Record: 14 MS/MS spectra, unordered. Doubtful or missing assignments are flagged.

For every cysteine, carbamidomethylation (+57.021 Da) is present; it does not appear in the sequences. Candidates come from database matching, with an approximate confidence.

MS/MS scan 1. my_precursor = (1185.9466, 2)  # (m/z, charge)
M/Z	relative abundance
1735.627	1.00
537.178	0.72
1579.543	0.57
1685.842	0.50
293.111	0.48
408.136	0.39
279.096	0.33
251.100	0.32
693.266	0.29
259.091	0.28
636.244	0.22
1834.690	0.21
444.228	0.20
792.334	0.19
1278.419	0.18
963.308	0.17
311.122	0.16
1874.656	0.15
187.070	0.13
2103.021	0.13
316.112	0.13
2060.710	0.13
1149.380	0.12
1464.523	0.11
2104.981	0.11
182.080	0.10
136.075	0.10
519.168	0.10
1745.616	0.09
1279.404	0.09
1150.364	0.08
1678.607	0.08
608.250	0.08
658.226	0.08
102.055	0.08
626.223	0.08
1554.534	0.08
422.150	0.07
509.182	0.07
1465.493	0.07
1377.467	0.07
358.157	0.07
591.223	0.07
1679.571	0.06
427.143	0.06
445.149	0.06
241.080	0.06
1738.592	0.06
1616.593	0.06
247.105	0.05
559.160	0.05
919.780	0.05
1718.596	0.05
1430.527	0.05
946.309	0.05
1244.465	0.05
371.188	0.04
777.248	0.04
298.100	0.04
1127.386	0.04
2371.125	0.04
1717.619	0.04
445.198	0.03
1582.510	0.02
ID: DYEEVGVDSVEGEGEEEGEEY and a sodium ion in place of a proton (+21.982 Da), position not fixed by the fragments
ID confidence: 90%
Observed mass: 2369.879 Da
Assigned peaks: y1 at 182.080, y2 at 311.122, y5 at 626.223, y6 at 777.248, y8 at 963.308, y10 at 1149.380, y11 at 1278.419, y12 at 1377.467, y13 at 1464.523, y14 at 1579.543, y15 at 1678.607, y16 at 1735.627, y17 at 1834.690, b2 at 279.096, b3 at 408.136, b4 at 537.178, b5 at 636.244, b6 at 693.266, b7 at 792.334, y2-H2O at 293.111, y3-H2O at 422.150, y16-H2O at 1717.619, b4-H2O at 519.168, a2 at 251.100, a4 at 509.182, a5 at 608.250, internal EG at 187.070, internal EE-H2O at 241.080, internal EE at 259.091, internal EGE-H2O at 298.100, internal EGE at 316.112, internal EEV at 358.157, internal VGVD at 371.188, internal EGEE at 445.149, immonium E at 102.055, immonium Y at 136.075

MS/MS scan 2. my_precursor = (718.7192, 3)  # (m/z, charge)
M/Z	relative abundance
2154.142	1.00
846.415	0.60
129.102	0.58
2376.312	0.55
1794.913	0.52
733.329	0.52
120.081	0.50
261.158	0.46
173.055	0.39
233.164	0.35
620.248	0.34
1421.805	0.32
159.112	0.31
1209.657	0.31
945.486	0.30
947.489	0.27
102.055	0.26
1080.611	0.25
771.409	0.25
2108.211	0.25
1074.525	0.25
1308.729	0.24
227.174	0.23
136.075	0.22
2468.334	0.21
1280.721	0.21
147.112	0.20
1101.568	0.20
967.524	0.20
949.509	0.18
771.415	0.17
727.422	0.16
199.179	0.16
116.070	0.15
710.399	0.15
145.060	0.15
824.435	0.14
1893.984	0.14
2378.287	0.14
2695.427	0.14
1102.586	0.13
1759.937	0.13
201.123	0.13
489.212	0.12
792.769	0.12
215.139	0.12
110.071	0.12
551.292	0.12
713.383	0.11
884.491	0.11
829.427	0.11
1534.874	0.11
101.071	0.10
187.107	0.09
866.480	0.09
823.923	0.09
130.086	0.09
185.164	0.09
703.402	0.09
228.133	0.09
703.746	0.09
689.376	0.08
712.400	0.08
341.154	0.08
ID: none found
Observed mass: 2153.136 Da

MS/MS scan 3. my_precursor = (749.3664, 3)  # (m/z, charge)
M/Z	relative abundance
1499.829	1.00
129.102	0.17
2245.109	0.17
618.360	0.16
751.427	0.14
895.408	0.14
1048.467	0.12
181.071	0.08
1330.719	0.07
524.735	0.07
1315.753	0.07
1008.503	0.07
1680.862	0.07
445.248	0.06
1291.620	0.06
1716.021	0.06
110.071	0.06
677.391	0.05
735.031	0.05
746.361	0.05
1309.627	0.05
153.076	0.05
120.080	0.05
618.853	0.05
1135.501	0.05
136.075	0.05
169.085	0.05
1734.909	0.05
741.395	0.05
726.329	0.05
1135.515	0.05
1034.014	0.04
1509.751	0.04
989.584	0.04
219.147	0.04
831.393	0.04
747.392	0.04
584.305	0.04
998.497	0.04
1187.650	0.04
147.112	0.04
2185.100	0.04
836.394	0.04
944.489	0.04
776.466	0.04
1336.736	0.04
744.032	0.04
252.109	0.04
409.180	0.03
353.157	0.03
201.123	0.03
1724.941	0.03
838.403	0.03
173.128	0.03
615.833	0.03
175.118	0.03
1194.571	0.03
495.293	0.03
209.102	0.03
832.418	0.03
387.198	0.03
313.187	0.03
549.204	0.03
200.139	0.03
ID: (carb)-HAAENPGKYNILGTNTIM(ox)DK
ID confidence: 40%
Observed mass: 2245.077 Da
Assigned peaks: y1 at 147.112, y3 at 409.180, y7 at 838.403, y8 at 895.408, y9 at 1008.503, y15 at 1680.862, b1 at 181.071, b2 at 252.109, b14 at 1509.751, y1-H2O at 129.102, y15-NH3^2+ at 832.418, b5-NH3 at 549.204, b14-H2O^2+ at 746.361, a1 at 153.076, immonium H at 110.071, immonium Y at 136.075

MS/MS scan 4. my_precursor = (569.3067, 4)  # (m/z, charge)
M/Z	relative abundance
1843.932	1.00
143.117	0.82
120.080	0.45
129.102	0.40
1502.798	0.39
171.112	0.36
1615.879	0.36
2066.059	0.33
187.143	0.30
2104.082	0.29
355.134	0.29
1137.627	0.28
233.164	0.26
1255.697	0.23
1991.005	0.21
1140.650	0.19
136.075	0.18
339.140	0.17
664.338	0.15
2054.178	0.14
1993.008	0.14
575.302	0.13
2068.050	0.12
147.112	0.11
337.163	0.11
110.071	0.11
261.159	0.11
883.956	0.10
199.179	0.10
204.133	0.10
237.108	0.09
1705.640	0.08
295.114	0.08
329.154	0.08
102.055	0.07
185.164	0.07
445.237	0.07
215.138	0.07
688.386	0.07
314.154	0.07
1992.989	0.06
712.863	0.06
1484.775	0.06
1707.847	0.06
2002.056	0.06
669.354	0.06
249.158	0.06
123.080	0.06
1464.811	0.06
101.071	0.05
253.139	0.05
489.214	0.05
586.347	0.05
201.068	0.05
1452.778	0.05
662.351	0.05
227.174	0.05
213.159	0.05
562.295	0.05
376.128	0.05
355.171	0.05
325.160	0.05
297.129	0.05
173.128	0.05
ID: no confident match
Observed mass: 2273.198 Da

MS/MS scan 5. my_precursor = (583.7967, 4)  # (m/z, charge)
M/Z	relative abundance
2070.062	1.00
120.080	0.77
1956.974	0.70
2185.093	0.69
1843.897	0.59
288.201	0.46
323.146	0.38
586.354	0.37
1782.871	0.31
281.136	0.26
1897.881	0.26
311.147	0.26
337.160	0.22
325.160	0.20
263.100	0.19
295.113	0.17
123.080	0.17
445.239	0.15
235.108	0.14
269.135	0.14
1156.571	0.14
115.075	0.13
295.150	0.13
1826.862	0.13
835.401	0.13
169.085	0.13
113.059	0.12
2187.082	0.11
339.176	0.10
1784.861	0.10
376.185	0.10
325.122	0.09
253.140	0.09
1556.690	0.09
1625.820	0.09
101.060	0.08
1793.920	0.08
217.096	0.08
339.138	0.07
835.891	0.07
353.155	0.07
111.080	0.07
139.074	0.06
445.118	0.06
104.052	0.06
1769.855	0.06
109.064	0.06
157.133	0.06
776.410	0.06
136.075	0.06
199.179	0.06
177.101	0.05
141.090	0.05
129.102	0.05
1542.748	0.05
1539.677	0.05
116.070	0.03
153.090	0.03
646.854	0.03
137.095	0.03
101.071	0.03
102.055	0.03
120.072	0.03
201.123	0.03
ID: FDLLW(diox)LIQDRPDRDNDLR
ID confidence: 25%
Observed mass: 2331.158 Da
Assigned peaks: y2 at 288.201, y9 at 1156.571, y13 at 1625.820, y14 at 1843.897, y15 at 1956.974, y16 at 2070.062, y17 at 2185.093, b2 at 263.100, b3 at 376.185, y14-NH3 at 1826.862, a2 at 235.108, internal LLW(diox) at 445.239, immonium Q at 101.071, immonium F at 120.080

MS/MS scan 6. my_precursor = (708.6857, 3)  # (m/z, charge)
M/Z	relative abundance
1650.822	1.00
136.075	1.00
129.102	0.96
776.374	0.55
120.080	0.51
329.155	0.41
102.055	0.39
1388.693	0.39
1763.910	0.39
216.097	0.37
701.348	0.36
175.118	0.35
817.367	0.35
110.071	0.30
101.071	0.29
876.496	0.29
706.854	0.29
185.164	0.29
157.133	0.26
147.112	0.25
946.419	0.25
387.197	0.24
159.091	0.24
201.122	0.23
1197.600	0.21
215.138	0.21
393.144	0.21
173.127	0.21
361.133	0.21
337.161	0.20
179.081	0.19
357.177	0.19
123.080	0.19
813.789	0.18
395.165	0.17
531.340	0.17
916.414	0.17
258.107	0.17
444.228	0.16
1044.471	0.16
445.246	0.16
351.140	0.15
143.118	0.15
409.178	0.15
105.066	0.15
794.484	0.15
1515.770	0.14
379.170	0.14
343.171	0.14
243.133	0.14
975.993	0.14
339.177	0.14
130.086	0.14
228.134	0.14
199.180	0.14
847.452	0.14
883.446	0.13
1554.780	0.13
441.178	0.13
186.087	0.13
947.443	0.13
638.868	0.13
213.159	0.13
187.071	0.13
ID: no peptide assigned
Observed mass: 2123.035 Da

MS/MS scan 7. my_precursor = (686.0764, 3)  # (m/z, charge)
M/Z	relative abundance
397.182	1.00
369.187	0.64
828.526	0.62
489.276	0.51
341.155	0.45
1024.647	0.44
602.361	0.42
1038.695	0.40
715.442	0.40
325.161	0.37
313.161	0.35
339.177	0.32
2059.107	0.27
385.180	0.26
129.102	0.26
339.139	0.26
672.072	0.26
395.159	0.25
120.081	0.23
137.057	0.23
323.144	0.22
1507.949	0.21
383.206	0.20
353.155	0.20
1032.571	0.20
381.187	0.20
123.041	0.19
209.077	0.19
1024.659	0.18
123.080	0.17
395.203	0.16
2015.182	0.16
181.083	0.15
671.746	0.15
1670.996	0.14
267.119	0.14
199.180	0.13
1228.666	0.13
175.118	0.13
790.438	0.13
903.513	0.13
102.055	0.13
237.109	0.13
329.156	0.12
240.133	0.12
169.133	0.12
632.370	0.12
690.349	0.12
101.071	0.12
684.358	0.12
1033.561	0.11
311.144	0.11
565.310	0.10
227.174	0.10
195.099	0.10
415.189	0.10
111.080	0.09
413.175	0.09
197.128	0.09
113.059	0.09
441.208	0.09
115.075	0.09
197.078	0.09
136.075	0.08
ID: (carb)-TLQYKLLEPVLLLGKER
ID confidence: 50%
Observed mass: 2055.207 Da
Assigned peaks: y1 at 175.118, y4 at 489.276, y5 at 602.361, y6 at 715.442, y7 at 828.526, y9 at 1024.647, y13 at 1507.949, y14 at 1670.996, b5^2+ at 339.177, b6 at 790.438, b7 at 903.513, b8 at 1032.571, b9^2+ at 565.310, b2-H2O at 240.133, immonium Q at 101.071, immonium E at 102.055, immonium Y at 136.075

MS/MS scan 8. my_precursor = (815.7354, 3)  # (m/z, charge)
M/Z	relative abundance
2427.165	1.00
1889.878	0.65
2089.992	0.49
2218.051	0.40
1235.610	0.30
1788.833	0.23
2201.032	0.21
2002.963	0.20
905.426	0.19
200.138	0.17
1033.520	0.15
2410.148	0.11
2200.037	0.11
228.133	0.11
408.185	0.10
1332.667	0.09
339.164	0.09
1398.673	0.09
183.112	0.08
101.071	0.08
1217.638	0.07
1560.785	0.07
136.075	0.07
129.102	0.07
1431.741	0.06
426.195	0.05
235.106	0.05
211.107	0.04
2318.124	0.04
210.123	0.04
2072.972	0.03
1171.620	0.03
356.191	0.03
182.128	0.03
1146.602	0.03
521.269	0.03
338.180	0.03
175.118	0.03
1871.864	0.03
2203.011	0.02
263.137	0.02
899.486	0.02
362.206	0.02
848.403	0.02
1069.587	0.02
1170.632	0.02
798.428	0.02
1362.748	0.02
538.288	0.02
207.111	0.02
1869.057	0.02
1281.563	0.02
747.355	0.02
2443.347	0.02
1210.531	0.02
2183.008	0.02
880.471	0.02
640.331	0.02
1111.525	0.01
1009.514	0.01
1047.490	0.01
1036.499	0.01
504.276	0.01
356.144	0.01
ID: no peptide assigned
Observed mass: 2444.184 Da

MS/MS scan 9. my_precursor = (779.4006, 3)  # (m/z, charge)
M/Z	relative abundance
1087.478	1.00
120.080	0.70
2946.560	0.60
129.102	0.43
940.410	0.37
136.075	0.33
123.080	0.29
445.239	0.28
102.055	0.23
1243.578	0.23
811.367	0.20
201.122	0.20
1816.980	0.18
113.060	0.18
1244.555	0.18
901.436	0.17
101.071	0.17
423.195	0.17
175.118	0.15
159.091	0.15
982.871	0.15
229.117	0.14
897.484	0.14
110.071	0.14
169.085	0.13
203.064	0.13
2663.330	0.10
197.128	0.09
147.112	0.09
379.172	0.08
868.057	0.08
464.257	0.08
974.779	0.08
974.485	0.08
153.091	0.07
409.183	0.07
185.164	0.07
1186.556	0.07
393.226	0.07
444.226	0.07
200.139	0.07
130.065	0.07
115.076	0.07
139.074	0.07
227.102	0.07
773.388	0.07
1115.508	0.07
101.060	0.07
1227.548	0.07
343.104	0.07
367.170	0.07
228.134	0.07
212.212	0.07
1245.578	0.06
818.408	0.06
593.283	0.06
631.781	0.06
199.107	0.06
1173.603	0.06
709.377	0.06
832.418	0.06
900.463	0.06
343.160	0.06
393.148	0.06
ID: AKQIVWNGPVGVFEW(diox)EAFAR
ID confidence: 90%
Modified residues: dioxidation on W15 | Precursor mass error: +2.1 ppm | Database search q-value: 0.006 | Observed mass: 2335.180 Da
Assigned peaks: y1 at 175.118, y3 at 393.226, y4 at 464.257, y6 at 811.367, y7 at 940.410, y8 at 1087.478, y9 at 1186.556, y10 at 1243.578, b2 at 200.139, b8 at 897.484, precursor-H2O^3+ at 773.388, immonium Q at 101.071, immonium E at 102.055, immonium F at 120.080, immonium W at 159.091

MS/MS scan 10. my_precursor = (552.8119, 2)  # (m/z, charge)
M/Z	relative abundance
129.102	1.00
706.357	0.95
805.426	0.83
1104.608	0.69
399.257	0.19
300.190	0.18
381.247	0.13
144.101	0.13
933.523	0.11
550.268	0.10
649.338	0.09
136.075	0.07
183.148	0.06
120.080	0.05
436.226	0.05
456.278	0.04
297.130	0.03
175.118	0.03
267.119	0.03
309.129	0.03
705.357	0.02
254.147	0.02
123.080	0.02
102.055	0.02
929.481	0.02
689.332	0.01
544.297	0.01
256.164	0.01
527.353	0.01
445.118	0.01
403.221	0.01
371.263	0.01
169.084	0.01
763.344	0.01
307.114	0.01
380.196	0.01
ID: VK(lac)VGVNGFGR
ID confidence: 45%
Observed mass: 1103.609 Da
Assigned peaks: y1 at 175.118, y4 at 436.226, y5 at 550.268, y6 at 649.338, y7 at 706.357, y8 at 805.426, y8^2+ at 403.221, b2 at 300.190, b3 at 399.257, b4 at 456.278, y7-NH3 at 689.332, b3-H2O at 381.247, a3 at 371.263, precursor-NH3^2+ at 544.297, precursor at 1104.608, internal VGV at 256.164, immonium F at 120.080

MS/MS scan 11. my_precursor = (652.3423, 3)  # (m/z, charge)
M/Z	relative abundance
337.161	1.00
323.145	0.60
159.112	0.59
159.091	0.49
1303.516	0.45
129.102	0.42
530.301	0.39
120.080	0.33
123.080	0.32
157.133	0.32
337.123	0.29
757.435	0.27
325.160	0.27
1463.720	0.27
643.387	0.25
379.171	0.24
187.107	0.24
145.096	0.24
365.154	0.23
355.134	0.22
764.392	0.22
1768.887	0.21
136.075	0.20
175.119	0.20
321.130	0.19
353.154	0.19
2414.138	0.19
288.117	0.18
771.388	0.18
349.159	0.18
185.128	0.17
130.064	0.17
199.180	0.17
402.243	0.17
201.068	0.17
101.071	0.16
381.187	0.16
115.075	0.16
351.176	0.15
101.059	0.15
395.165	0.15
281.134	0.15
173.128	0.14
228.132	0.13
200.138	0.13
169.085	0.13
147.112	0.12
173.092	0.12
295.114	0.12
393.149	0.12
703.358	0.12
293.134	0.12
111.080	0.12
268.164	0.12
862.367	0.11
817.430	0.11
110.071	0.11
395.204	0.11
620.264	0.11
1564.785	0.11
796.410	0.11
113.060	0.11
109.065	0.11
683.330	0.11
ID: SVNIK(cr)EICWNLQNIR
ID confidence: 85%
Modified residues: crotonylation on K5 | Precursor mass error: -2.2 ppm | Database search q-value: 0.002 | Observed mass: 1954.005 Da
Assigned peaks: y1 at 175.119, y3 at 402.243, y4 at 530.301, y5 at 643.387, y6 at 757.435, y11^2+ at 771.388, y13 at 1768.887, b2 at 187.107, a2 at 159.112, immonium Q at 101.071, immonium W at 159.091

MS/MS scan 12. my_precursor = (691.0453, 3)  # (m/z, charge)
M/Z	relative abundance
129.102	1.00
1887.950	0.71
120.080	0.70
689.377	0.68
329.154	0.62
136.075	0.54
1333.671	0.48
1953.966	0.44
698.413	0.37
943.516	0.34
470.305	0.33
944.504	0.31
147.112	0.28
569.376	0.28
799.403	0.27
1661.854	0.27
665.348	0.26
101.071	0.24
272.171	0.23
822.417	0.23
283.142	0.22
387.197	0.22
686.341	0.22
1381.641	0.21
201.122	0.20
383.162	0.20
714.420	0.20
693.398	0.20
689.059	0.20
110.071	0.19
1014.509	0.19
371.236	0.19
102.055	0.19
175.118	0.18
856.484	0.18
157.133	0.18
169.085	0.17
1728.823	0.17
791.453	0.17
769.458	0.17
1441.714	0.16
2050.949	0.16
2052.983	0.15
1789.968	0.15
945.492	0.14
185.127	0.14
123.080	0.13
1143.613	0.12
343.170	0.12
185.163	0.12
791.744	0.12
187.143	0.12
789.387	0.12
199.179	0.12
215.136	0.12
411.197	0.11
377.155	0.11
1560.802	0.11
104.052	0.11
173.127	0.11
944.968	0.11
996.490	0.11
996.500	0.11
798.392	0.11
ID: GGKTVNELQSLSSAEVVVPR at M+1
ID confidence: 99%
Modified residues: none | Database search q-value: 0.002 | Observed mass: 2070.114 Da (M+1 peak)
Assigned peaks: y1 at 175.118, y2 at 272.171, y3 at 371.236, y4 at 470.305, y5 at 569.376, y6 at 698.413, y7 at 769.458, y8 at 856.484, y9 at 943.516, y11 at 1143.613, b7 at 686.341, b10 at 1014.509, b10-H2O at 996.500, immonium Q at 101.071, immonium E at 102.055

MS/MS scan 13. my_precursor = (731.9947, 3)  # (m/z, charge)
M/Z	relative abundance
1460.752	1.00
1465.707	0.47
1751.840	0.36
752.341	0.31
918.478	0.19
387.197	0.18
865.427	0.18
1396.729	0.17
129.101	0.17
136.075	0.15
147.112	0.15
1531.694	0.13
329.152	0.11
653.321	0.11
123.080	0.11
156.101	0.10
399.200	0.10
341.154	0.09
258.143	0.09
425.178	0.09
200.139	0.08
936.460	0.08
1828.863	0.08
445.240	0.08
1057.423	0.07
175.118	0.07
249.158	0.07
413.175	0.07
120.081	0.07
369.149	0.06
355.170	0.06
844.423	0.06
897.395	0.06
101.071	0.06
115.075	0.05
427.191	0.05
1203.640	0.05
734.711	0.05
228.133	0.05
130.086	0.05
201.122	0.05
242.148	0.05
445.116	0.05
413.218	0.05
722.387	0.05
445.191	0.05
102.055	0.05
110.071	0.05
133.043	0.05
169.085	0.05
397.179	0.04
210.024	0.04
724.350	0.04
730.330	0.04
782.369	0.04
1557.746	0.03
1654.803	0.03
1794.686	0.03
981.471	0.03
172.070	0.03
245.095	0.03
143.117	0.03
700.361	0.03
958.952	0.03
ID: (carb)-QAHLCVLASNCDEPM(ox)YVK
ID confidence: 85%
Modified residues: carbamylation on the N-terminus and oxidation on M15 | Precursor mass error: -1.4 ppm | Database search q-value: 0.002 | Observed mass: 2192.962 Da
Assigned peaks: y1 at 147.112, y5 at 653.321, y6 at 782.369, y7 at 897.395, y8 at 1057.423, b1 at 172.070, b6 at 752.341, b7 at 865.427, b8 at 936.460, y1-H2O at 129.101, y1-NH3 at 130.086, a6 at 724.350, immonium Q at 101.071, immonium E at 102.055, immonium H at 110.071, immonium C(cam) at 133.043, immonium Y at 136.075

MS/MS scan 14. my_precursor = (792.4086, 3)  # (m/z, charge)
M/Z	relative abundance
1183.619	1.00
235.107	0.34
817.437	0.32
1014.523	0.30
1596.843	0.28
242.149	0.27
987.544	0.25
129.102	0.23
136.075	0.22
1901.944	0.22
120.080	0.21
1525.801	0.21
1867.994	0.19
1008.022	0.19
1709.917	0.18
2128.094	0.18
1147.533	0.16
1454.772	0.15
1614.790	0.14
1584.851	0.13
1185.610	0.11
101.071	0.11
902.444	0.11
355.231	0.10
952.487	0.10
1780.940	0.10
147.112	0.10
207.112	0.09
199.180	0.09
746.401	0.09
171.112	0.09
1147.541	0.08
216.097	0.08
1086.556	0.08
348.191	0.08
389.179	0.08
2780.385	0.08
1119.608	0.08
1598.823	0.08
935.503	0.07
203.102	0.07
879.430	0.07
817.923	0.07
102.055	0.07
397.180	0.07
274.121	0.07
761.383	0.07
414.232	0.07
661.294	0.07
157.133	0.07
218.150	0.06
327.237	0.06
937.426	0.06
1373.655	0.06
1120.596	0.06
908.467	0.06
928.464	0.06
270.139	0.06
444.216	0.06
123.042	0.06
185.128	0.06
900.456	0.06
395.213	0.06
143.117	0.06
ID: YAICSALAASALPALVM(ox)SK(lac)GHR
ID confidence: 70%
Observed mass: 2374.204 Da
Assigned peaks: y7 at 902.444, y9 at 1086.556, y10 at 1183.619, y13 at 1454.772, y14 at 1525.801, y15 at 1596.843, y16 at 1709.917, y17 at 1780.940, y18 at 1867.994, y19^2+ at 1014.523, b2 at 235.107, b3 at 348.191, a2 at 207.112, immonium Y at 136.075

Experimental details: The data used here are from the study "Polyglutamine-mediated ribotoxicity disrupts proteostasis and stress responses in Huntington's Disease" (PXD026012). The study's record names Homo sapiens and Mus musculus. Protease used: trypsin. Multiply charged fragments may be listed at their singly charged m/z, since the data were charge-deconvoluted.